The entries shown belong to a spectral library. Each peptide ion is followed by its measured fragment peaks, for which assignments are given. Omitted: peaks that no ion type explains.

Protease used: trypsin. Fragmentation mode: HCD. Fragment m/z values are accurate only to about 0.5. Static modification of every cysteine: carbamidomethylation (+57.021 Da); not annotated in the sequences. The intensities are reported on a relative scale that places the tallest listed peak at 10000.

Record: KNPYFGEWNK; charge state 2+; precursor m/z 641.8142
[120.12, 1167][immonium F] [129.15, 3583][y1-H2O] [136.16, 1735][immonium Y]
[147.20, 1669][y1] [226.21, 5690][b2-NH3] [261.22, 976][y2]
[447.35, 794][y3] [472.30, 10000][y7²⁺] [486.43, 571][b4-NH3]
[521.01, 1011][y8²⁺] [1040.65, 3242][y8]
Reliability: 98%

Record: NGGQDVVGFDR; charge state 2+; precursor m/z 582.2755
[172.09, 5116][b2] [175.20, 2776][y1] [229.20, 2500][b3]
[290.17, 1540][y2] [340.17, 1700][b4-NH3] [419.28, 1794][y3-H2O]
[437.33, 1596][y3] [494.29, 9423][y4] [495.34, 2392][y4 13C]
[571.40, 1434][b6] [593.43, 10000][y5] [594.46, 1550][y5 13C]
[692.66, 5982][y6] [807.55, 9104][y7] [808.53, 2838][y7 13C]
[918.49, 1922][y8-NH3] [935.65, 2214][y8] [992.53, 3062][y9]
Reliability: 99%

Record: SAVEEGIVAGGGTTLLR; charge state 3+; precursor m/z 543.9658
[175.20, 2087][y1] [288.25, 1532][y2] [401.26, 1296][y3]
[502.41, 2540][y4] [555.28, 2073][b6-H2O] [573.32, 1548][b6]
[603.43, 1854][y5] [660.37, 1475][y6] [686.47, 4832][b7]
[717.55, 3619][y7] [774.65, 10000][y8] [775.59, 2486][y8 13C]
[845.56, 4767][y9]
Reliability: 99%